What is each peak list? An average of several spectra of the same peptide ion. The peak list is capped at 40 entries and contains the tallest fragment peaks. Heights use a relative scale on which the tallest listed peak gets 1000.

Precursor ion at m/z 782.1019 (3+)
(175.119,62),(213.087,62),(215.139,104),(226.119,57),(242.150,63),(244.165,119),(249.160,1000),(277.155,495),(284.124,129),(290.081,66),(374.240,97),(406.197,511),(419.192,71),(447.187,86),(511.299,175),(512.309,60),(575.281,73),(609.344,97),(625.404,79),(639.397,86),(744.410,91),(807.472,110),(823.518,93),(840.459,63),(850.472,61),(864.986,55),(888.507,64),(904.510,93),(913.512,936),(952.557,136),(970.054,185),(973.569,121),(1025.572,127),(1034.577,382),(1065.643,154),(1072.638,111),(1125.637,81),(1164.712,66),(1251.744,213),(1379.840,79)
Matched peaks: 374.24 y(4)+; 511.30 y(5)+ +H; 639.40 y(6)+ +K; 823.52 y(8)+ +AL; 952.56 y(9)+ +E; 1065.64 y(10)+ +I; 1164.71 y(11)+ +V; 1251.74 y(12)+ +S; 1379.84 y(13)+ +K; 807.47 y(15)++ +AY; 864.99 y(16)++ +D; 913.51 y(17)++ +P; 970.05 y(18)++ +L; 1034.58 y(19)++ +E; 277.16 b(2)+ +YI; 406.20 b(3)+ +E; 904.51 y(17)-H2O++; 1025.57 y(19)-H2O++; 249.16 a(2)+; 213.09 int PD; 284.12 int PDA; 447.19 int PDAY; 575.28 int PDAYK; 512.31 y(5)+ isotope
Top candidate: YIELPDAYKSVIEALKHGGLK
Estimated confidence: confident
Competing matches: none in contention
Monoisotopic mass: 2343.2838 Da
Bond coverage: 14 of 20

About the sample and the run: Sample source (organism): Escherichia coli. Ion dissociation was performed by HCD.